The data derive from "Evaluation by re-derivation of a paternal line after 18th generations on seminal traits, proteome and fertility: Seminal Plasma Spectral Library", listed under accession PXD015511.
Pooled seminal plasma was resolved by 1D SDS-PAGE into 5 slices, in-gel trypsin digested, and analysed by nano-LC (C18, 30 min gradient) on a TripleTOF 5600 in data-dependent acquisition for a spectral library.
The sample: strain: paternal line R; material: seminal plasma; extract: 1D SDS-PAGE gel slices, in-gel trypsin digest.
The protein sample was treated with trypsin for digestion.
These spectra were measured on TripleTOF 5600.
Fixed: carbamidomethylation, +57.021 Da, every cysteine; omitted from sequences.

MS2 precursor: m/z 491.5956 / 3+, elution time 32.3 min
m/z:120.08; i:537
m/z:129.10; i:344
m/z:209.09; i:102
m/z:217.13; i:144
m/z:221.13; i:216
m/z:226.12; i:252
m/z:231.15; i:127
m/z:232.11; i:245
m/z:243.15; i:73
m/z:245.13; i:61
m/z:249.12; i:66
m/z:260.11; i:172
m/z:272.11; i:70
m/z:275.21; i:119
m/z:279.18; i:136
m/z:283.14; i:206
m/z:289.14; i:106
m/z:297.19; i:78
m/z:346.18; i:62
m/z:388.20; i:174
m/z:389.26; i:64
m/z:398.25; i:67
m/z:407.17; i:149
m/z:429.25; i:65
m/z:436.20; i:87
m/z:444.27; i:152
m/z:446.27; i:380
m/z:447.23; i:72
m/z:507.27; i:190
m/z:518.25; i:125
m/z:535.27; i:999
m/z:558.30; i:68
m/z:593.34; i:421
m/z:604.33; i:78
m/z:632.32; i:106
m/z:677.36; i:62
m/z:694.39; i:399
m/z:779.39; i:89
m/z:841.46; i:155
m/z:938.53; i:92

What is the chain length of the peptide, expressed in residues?
It has 12 residues.

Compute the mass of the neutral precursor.
Neutral mass: 1471.765 Da; formula: (m/z − 1.00728) × 3.

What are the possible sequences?
* KCVFPFTFGNKK, probability 0.99

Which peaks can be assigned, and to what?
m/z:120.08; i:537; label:Imm-F
m/z:129.10; i:344; label:y1-H2O+
m/z:209.09; i:102; label:?
m/z:217.13; i:144; label:FP-CO internal
m/z:221.13; i:216; label:FT-CO internal
m/z:226.12; i:252; label:?
m/z:231.15; i:127; label:?
m/z:232.11; i:245; label:CV-CO internal
m/z:243.15; i:73; label:NK internal
m/z:245.13; i:61; label:FP internal
m/z:249.12; i:66; label:FT internal
m/z:260.11; i:172; label:CV internal
m/z:272.11; i:70; label:b2-NH3+
m/z:275.21; i:119; label:y2+
m/z:279.18; i:136; label:?
m/z:283.14; i:206; label:?
m/z:289.14; i:106; label:b2+
m/z:297.19; i:78; label:?
m/z:346.18; i:62; label:?
m/z:388.20; i:174; label:b3+
m/z:389.26; i:64; label:y3+
m/z:398.25; i:67; label:?
m/z:407.17; i:149; label:CVF internal
m/z:429.25; i:65; label:y4-NH3+
m/z:436.20; i:87; label:?
m/z:444.27; i:152; label:?
m/z:446.27; i:380; label:y4+
m/z:447.23; i:72; label:?
m/z:507.27; i:190; label:?
m/z:518.25; i:125; label:b4-NH3+
m/z:535.27; i:999; label:b4+
m/z:558.30; i:68; label:?
m/z:593.34; i:421; label:y5+
m/z:604.33; i:78; label:a5+
m/z:632.32; i:106; label:b5+
m/z:677.36; i:62; label:y6-NH3+
m/z:694.39; i:399; label:y6+
m/z:779.39; i:89; label:b6+
m/z:841.46; i:155; label:y7+
m/z:938.53; i:92; label:y8+

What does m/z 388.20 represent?
m/z 388.20 is labelled b3+, which refers to the first 3 residues (KCV), charge 1+.

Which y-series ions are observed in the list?
y2, y3, y4, y5, y6, y7 and y8.

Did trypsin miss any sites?
2; cleavage was missed after K1 and K11.

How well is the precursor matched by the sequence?
From the calculated m/z, 491.5955, an error of +0.3 ppm follows.